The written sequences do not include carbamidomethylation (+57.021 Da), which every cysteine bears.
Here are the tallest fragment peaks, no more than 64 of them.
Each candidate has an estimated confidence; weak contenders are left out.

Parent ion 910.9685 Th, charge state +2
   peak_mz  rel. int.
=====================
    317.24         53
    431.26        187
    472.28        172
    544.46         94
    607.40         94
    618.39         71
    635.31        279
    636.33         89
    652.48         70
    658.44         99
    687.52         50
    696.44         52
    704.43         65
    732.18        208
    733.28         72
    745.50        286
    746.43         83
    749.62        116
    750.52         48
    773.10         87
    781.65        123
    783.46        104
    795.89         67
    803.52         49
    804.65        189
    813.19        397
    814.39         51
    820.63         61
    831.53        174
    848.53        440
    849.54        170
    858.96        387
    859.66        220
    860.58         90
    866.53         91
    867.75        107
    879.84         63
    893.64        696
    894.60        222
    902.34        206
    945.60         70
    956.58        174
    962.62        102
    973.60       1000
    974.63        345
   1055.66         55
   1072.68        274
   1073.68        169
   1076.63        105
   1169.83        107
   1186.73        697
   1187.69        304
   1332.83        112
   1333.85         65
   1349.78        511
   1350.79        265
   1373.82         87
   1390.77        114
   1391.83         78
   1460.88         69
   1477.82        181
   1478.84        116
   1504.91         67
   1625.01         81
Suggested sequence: PVFQYNVNNSNINGIK (prob. 50%); alternatively PVFQYNVNNSNLNGIK (prob. 50%)
I/L variants: identical fragment masses.
Precursor neutral mass: 1819.922 Da
Peak assignments, assuming the first: {"y9": 973.60, "y11": 1186.73, "y12": 1349.78, "b7": 848.53, "y14++": 813.19, "y9 isotope": 974.63, "y11 isotope": 1187.69, "y7": 745.50, "b5": 635.31, "y10": 1072.68, "y12 isotope": 1350.79, "y8": 859.66, "precursor-H2O++": 902.34, "y4": 431.26, "y13": 1477.82, "b7-NH3": 831.53, "y9-NH3": 956.58, "b4": 472.28, "b7 isotope": 849.54, "y10 isotope": 1073.68, "b6": 749.62, "y13 isotope": 1478.84, "b12": 1390.77, "y12-NH3": 1332.83, "b9": 1076.63, "b8": 962.62, "y6": 658.44, "y5": 544.46, "a5": 607.40, "y8 isotope": 860.58, "b5 isotope": 636.33, "b12-NH3": 1373.82, "y7 isotope": 746.43, "y14": 1625.01, "b12 isotope": 1391.83, "b5-NH3": 618.39, "b8-NH3": 945.60, "y13-NH3": 1460.88, "b13": 1504.91, "y12-NH3 isotope": 1333.85, "a7": 820.63, "y10-NH3": 1055.66, "y3": 317.24, "b6 isotope": 750.52}

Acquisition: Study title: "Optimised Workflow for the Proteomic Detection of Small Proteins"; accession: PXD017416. Species: Bacillus subtilis subsp. subtilis str. 168. Sample conditions: strain: 168 trp+; material: cells; extract: trypsin digest; method: LTQ Orbitrap Elite, CID. Protein digestion was performed with trypsin. MS/MS fragmentation: CID. Fragments were measured at unit resolution, so match them within 0.5 m/z.